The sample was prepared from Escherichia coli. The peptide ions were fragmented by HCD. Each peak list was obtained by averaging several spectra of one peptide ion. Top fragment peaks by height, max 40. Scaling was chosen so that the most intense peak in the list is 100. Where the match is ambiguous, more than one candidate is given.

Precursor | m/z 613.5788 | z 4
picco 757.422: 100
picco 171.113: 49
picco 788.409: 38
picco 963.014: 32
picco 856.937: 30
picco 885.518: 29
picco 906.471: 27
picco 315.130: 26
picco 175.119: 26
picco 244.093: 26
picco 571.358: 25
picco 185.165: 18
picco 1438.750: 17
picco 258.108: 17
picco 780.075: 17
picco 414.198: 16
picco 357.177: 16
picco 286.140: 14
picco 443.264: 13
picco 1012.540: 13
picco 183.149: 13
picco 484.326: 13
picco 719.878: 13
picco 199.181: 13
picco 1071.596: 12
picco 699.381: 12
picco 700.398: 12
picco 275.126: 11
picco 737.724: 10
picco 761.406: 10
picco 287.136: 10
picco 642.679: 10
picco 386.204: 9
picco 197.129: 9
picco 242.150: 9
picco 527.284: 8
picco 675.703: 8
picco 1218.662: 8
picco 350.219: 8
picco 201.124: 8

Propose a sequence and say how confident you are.
LGADAVIVHHGYFWKGESPVIR [99%]

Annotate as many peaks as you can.
175.12: y1; 484.33: y4; 571.36: y5; 700.40: y6; 757.42: y7; 885.52: y8; 443.26: y8(2+); 1071.60: y9; 1218.66: y10; 1438.75: y12; 719.88: y12(2+); 788.41: y13(2+); 856.94: y14(2+); 906.47: y15(2+); 963.01: y16(2+); 1012.54: y17(2+); 780.08: y21(3+); 171.11: b2; 242.15: b3; 357.18: b4; 527.28: b6; 197.13: int PV; 244.09: int GAD; 258.11: int ADA; 275.13: int HH; 286.14: int DAV; 315.13: int GADA; 350.22: int IVH